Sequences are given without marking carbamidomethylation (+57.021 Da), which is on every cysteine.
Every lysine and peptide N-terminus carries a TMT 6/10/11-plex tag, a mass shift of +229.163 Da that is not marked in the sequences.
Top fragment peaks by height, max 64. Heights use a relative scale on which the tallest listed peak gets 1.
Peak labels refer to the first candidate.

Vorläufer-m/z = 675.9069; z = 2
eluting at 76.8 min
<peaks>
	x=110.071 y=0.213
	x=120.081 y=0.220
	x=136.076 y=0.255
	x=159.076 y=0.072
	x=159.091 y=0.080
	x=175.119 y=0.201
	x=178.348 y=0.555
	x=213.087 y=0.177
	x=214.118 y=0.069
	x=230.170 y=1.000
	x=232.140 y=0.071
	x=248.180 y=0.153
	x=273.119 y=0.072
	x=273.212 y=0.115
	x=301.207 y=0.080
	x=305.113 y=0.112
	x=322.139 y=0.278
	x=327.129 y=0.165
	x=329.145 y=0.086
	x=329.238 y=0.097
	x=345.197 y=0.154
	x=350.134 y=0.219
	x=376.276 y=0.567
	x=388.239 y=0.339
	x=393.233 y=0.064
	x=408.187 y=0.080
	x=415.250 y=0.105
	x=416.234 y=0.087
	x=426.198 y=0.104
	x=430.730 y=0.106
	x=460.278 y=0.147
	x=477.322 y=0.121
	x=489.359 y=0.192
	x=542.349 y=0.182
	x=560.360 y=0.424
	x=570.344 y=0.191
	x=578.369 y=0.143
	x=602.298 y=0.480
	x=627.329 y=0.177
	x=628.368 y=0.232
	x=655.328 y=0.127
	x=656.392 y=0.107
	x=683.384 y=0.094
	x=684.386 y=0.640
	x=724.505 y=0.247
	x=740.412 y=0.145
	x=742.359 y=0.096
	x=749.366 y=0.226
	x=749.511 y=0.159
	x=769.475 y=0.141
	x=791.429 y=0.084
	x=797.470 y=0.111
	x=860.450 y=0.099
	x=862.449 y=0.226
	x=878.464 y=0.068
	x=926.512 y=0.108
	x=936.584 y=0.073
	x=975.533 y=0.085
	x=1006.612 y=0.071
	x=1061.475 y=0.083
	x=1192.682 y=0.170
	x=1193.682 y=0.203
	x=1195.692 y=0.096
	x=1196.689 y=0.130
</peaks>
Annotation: y1 +K 376.276, y2 +L 489.359, y4 +FL 749.511, y7 +AAD 1006.612, b1 +D 345.197, b2 +A 416.234, b4 +AD 602.298, b5 +F 749.366, b6 +L 862.449, b7 +L 975.533, a2 388.239, imm(F) 120.081, cleaved tag 230.170
ID: DAADFLLK
ID confidence: confident
Modified residues: only the fixed ones; Elemental formula: C57[13C]8H105N11[15N]2O17; Calculated monoisotopic mass: 1349.7960 Da; Explained intensity: 32%; Backbone bonds with an ion: 6 of 7

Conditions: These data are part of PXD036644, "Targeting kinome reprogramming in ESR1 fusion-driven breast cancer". The study's record names Homo sapiens and Mus musculus. Enzymatic digestion was performed using trypsin. These are HCD spectra acquired on LTQ Orbitrap.